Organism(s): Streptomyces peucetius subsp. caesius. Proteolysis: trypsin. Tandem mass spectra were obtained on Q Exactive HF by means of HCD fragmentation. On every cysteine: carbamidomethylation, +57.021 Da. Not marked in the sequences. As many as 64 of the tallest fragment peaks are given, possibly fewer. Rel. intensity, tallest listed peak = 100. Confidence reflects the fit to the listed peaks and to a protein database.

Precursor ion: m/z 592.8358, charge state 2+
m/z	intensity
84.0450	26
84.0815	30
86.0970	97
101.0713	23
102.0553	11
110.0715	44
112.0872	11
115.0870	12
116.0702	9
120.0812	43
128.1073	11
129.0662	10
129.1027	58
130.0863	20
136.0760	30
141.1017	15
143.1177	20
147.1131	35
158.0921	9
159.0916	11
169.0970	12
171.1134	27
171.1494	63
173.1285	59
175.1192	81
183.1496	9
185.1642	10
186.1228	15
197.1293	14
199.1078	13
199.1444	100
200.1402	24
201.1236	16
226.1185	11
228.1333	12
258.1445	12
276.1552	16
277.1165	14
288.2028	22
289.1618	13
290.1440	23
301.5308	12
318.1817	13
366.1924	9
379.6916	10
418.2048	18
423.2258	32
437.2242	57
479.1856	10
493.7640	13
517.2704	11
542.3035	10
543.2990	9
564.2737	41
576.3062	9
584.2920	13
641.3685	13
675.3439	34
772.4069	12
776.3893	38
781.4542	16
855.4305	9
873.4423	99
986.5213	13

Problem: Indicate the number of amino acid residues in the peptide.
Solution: Residues: 12.

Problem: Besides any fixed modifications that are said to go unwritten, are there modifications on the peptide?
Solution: No, nothing to report.

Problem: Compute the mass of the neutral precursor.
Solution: Take the m/z, subtract 1.00728, multiply what remains by 2, and you get 1183.657 Da.

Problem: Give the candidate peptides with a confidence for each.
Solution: VVLPTGTVEGGR, probability 99%

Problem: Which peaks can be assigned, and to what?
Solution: 84.0450 = immonium E-H2O, 86.0970 = immonium L/I, 102.0553 = immonium E, 112.0872 = immonium R-NH3, 158.0921 = y1-NH3, 171.1134 = int(PT-CO), 171.1494 = a2, 173.1285 = int(TV-CO), 175.1192 = y1, 199.1078 = int(PT), 199.1444 = b2, 201.1236 = int(TV), 258.1445 = int(GTV), 289.1618 = y3, 379.6916 = y8-H2O++, 418.2048 = y4, 437.2242 = y9++, 493.7640 = y10++, 517.2704 = y5, 543.2990 = y11++, 675.3439 = y7, 776.3893 = y8, 855.4305 = y9-H2O, 873.4423 = y9, 986.5213 = y10

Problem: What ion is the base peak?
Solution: The peak at m/z 199.1444 is assigned to b2, which represents the first 2 residues (VV), charge 1+.